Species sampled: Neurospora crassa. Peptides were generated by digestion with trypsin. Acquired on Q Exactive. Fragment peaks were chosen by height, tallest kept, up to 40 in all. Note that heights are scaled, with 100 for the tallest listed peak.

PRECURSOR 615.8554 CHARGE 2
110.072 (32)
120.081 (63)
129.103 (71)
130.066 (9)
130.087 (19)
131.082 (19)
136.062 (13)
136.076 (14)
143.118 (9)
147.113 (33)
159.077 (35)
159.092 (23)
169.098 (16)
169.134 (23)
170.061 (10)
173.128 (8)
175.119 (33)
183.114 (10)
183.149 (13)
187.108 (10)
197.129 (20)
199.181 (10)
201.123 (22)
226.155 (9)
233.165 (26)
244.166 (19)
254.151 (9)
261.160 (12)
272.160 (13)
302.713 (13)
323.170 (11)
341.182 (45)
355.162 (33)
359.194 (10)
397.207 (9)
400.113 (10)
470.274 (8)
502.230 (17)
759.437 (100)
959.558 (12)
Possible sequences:
1) SALSIPVISTSR (moderate, 80%)
Precursor neutral mass: 1229.696 Da
Annotated peaks: 131.082 a2 | 159.077 b2 | 175.119 y1 | 244.166 a3 | 254.151 b3-18 | 272.160 b3 | 341.182 b4-18 | 359.194 b4 | 759.437 y7 | 959.558 y9